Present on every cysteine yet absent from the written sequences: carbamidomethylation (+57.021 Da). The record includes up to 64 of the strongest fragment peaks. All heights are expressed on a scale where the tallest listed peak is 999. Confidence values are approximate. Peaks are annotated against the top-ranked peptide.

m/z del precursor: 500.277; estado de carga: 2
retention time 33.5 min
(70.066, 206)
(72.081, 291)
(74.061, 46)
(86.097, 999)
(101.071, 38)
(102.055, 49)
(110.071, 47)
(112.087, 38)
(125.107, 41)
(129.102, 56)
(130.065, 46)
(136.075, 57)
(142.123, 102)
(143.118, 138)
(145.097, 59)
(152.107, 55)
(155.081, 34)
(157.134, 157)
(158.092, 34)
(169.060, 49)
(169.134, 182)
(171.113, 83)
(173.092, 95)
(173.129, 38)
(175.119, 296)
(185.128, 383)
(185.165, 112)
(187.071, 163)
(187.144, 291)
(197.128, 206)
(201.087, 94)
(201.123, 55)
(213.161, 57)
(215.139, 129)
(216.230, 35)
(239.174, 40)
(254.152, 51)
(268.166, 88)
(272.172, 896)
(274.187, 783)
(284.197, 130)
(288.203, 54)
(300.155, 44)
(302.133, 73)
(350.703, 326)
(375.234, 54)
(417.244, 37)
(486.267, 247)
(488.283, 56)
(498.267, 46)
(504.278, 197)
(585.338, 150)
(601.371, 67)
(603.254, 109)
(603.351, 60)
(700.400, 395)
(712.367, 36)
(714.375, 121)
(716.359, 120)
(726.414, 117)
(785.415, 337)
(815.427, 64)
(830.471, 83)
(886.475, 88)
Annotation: y1 175.119; y2 274.187; y4 486.267; y5 585.338; y6 714.375; y7 785.415; b2 215.139; y1-NH3 158.092; b2-H2O 197.128; b3-H2O 268.166; a2 187.144; internal-TA-CO 145.097; internal-TA-H2O 155.081; internal-TA 173.092; internal-AE 201.087; internal-TAE 302.133; P immonium 70.066; V immonium 72.081; T immonium 74.061; L/I immonium 86.097; E immonium 102.055; R-NH3 immonium 112.087
Peptide: LTAEVPDVR
P(correct): 0.99
Modified residues: none
Bonds covered: 6 of 8
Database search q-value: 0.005
Protein match: LysR family transcriptional regulator (FRAAL4426, Q0RHG0)
Position in protein: 116-124
Protein's organism: Frankia alni
Measured neutral mass: 998.539 Da
Order not fixed by the main ion series: L1-T2, P6-D7
Further peaks fit a co-eluting peptide: EGLPVETVR [z=2] - b2 187.071; b3 300.155; y3 375.234; y4 504.278; y6 700.400

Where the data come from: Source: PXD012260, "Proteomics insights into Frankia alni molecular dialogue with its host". The sample was taken from Frankia alni ACN14a. Proteolysis: trypsin. The experiment used Q Exactive as its mass spectrometer.